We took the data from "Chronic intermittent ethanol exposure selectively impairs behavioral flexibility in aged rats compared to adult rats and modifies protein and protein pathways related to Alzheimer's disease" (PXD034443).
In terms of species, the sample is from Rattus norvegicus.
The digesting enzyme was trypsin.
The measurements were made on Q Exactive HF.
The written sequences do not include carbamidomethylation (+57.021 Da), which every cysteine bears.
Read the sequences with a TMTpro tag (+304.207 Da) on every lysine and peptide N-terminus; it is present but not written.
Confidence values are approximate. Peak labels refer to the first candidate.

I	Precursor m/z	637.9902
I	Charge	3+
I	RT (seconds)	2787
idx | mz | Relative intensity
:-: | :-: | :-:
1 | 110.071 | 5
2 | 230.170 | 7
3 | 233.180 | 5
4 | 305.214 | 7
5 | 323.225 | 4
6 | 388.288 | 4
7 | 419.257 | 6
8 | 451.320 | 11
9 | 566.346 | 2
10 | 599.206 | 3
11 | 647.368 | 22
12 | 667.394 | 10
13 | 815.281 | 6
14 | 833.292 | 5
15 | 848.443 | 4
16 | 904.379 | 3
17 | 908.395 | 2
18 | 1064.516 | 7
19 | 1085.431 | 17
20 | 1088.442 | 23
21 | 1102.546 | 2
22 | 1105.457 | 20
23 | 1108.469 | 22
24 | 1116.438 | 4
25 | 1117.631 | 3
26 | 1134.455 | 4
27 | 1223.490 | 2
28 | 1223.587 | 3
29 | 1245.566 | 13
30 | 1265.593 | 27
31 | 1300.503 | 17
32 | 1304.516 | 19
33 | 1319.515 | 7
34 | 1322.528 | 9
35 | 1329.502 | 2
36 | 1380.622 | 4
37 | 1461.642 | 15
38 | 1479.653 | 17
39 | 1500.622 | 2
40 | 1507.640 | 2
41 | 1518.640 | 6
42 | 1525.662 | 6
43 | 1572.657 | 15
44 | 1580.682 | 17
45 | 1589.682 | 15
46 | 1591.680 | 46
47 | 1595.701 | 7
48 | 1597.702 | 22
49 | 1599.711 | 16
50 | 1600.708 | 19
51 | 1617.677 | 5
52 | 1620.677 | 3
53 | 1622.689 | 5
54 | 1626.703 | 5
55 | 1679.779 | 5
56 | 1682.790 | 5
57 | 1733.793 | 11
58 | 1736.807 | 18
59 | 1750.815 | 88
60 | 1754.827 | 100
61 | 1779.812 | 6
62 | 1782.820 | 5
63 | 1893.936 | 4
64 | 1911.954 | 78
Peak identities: {"tag ion": 305.214, "b1": 419.257, "y1": 451.320, "y2": 566.346, "b3": 647.368, "y3": 667.394, "b5": 848.443, "y6": 1064.516, "b8": 1245.566, "y8": 1265.593, "y9": 1380.622, "b10": 1461.642, "p": 1911.954}
Putative peptide: NIDSNPYDTDK with a sodium ion in place of a proton (+21.982 Da) (unlocalised) (confidence 40%)